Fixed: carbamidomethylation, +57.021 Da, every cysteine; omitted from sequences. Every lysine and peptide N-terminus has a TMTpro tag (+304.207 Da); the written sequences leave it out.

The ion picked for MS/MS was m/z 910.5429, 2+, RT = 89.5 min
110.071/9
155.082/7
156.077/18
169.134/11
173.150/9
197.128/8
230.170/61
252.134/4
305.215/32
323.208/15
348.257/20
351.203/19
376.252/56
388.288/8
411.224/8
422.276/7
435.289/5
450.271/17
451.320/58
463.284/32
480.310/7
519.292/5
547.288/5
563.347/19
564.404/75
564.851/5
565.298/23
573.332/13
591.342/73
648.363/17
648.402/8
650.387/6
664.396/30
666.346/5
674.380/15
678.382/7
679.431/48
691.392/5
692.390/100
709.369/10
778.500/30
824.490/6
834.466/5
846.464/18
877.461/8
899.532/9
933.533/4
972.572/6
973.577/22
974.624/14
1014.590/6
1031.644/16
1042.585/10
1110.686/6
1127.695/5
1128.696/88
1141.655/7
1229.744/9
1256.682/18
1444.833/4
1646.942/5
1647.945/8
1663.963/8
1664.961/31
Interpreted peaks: 451.320 is y1; 564.404 is y2; 679.431 is y3; 778.500 is y4; 974.624 is y6; 1031.644 is y7; 1128.696 is y8; 564.851 is y8^2+; 1229.744 is y9; 1444.833 is y11; 376.252 is b1; 463.284 is b2; 591.342 is b3; 692.390 is b4; 846.464 is b6; 1042.585 is b8; 1141.655 is b9; 1256.682 is b10; 1110.686 is y8-H2O; 573.332 is b3-H2O; 674.380 is b4-H2O; 348.257 is a1; 435.289 is a2; 563.347 is a3; 664.396 is a4; 1014.590 is a8; 155.082 is int(PG); 169.134 is int(PV-CO); 197.128 is int(PV); 252.134 is int(PGP); 351.203 is int(PGPV); 411.224 is int(PVVD); 450.271 is int(PGPVV); 565.298 is int(PGPVVD); 305.215 is intact tag
Top hit: ASQTPGPVVDLK [confident, 99%]
Backbone bonds with an ion: 10 of 11; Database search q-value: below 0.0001; Organism: Homo sapiens

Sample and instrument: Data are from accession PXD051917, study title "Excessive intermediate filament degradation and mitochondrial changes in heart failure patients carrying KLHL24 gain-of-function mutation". Origin (species): Homo sapiens. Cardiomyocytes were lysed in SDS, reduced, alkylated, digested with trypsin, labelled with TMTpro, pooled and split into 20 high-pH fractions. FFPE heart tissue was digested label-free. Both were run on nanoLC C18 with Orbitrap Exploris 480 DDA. The digesting enzyme was trypsin. Instrument: Orbitrap Exploris 480; fragmentation: HCD.